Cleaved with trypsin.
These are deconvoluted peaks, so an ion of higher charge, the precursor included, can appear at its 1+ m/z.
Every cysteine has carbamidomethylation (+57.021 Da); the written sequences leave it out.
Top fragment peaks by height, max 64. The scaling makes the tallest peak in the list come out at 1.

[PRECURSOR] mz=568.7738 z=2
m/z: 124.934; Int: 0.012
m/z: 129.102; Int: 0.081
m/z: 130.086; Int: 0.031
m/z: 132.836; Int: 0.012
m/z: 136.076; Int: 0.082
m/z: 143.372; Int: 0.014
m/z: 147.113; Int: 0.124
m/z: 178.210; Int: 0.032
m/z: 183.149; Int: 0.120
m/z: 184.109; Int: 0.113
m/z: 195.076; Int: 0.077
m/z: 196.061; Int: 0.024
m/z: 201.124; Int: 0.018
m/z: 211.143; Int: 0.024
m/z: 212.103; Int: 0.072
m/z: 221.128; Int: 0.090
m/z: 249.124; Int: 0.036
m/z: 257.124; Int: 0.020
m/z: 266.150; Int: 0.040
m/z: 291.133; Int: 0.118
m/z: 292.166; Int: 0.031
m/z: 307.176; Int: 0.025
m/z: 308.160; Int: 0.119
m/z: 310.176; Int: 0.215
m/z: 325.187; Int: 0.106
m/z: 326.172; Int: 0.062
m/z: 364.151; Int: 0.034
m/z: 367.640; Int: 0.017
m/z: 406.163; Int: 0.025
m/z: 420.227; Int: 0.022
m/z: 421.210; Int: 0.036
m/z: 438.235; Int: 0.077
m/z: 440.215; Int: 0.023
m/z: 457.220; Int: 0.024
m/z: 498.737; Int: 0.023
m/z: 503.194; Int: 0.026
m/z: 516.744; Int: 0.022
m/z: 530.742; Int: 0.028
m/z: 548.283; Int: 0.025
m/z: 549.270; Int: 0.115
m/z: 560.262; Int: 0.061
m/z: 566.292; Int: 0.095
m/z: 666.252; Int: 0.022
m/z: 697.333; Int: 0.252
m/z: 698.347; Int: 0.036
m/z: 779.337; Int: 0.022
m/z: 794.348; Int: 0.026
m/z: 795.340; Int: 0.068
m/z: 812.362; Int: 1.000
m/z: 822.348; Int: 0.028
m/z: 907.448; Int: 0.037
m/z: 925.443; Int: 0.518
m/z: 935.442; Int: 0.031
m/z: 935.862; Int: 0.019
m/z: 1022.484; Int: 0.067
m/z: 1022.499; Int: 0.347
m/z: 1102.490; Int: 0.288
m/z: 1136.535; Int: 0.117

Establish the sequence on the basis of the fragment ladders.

Converting the precursor at m/z 568.7738 (2+) to neutral mass gives 1135.533 Da.

Starting from water plus a proton (19.018), the y series reads from the C-terminus:
y1 147.113: +128.095 = K
y2 310.176: +163.063 = Y
y3 438.235: +128.059 = Q
y4 566.292: +128.057 = Q
y5 697.333: +131.041 = M
y6 812.362: +115.029 = D
y7 925.443: +113.081 = L/I
y8 1022.499: +97.056 = P
Taking the last y ion from MH+ leaves 114.04 = N

Starting from a proton (1.007), the b series reads from the N-terminus:
b2 212.103: +211.096 = a gap that could be N + P
b3 325.187: +113.084 = L/I
b4 440.215: +115.028 = D

Record: peptide NPLDMQQYK, matched; mass 1135.533 Da, calculated. Caveat: nothing in these steps tells L from I.

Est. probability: 99%
Matched peaks:
- y1, 147.113
- y2, 310.176
- y3, 438.235
- y4, 566.292
- y5, 697.333
- y6, 812.362
- y7, 925.443
- y8, 1022.499
- b2, 212.103
- b3, 325.187
- b4, 440.215
- y1-H2O, 129.102
- y1-NH3, 130.086
- y2-H2O, 292.166
- y3-H2O, 420.227
- y3-NH3, 421.210
- y4-H2O, 548.283
- y4-NH3, 549.270
- y6-H2O, 794.348
- y6-NH3, 795.340
- b2-NH3, 195.076
- b3-H2O, 307.176
- b3-NH3, 308.160
- a2, 184.109
- parent-NH3^2+, 560.262
- parent, 1136.535
- internal PL-CO, 183.149
- internal PL, 211.143
- internal QQ, 257.124
- internal PLD, 326.172
- internal DMQQ, 503.194
- imm Y, 136.076